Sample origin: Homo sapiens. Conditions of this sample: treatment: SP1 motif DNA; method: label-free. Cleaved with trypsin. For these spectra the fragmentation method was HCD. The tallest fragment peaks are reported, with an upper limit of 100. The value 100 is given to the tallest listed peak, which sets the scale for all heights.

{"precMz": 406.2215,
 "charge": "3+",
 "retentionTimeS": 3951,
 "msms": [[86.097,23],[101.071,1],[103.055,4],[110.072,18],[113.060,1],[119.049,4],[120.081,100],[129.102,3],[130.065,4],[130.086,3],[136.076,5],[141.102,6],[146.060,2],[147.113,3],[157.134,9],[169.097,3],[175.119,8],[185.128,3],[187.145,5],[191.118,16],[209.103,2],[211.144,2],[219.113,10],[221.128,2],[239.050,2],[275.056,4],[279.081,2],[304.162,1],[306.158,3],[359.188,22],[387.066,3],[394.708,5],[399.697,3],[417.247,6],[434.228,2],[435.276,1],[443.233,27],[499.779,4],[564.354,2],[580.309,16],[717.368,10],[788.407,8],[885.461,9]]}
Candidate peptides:
- FALPAHYLER (very high, 99%)
Formula: C58H85N15O14; Bonds covered: 8 of 9; From protein: Homeobox protein HMX3 (HMX3, A6NHT5); Position in protein: 103-112; Organism: Homo sapiens; Measured neutral mass: 1215.643 Da; Order taken from the database: F1-A2
Explained peaks:
  86.097 imm. L/I
  110.072 imm. H
  120.081 imm. F
  136.076 imm. Y
  141.102 int. PA-CO
  157.134 int. AL-CO
  169.097 int. PA
  175.119 y1
  185.128 int. AL
  191.118 a2
  209.103 int. AH
  211.144 int. LP
  219.113 b2
  304.162 y2
  306.158 int. PAH
  359.188 y5^2
  394.708 y6^2
  417.247 y3
  434.228 y7-H2O^2
  443.233 y7^2
  499.779 y8^2
  580.309 y4
  717.368 y5
  788.407 y6
  885.461 y7